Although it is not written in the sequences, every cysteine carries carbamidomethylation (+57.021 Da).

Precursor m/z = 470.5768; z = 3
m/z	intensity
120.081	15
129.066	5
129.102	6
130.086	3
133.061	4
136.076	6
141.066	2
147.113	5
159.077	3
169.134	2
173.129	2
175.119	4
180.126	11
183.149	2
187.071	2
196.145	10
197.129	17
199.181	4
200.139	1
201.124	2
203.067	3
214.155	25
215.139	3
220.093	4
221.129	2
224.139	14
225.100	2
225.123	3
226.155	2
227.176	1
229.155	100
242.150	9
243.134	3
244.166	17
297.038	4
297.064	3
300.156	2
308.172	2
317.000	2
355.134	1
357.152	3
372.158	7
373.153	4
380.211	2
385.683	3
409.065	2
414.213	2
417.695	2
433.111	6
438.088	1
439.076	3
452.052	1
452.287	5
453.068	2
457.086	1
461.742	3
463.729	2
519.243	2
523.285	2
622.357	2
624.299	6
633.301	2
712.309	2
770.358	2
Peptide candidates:
1. QILEGVHYLHSN: very strong
Chemical formula: C63H96N18O19
Calculated monoisotopic mass: 1408.7099 Da
Bond coverage: 7 of 11
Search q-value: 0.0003
Protein match: Mitogen-activated protein kinase kinase kinase 2 (MAP3K2, Q9Y2U5)
Observed mass: 1408.709 Da
Specificity: one end was not made by the enzyme
Order taken from the database: Q1-I2, L3-E4, G5-V6, Y8-L9
Labelled peaks: 133.061 = y1+ | 136.076 = Imm-Y | 203.067 = y2-NH3+ | 214.155 = a2+ | 220.093 = y2+ | 224.139 = b2-H2O+ | 225.123 = b2-NH3+ | 242.150 = b2+ | 300.156 = internal LEG | 357.152 = y3+ | 380.211 = b7-H2O++ | 385.683 = y6++ | 414.213 = internal HYL | 461.742 = b8-H2O++ | 463.729 = y8++ | 519.243 = y9-H2O++ | 523.285 = b5-H2O+ | 622.357 = b6-H2O+ | 633.301 = y5+ | 770.358 = y6+

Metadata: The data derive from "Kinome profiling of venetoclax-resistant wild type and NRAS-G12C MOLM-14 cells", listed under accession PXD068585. Organism of origin: Homo sapiens. Recorded for this sample: strain: MOLM-14; material: cells; genotype: NRAS G12C; extract: multiplexed kinase inhibitor bead enrichment. The digestion used trypsin. Instrument = Q Exactive HF; fragmentation = HCD.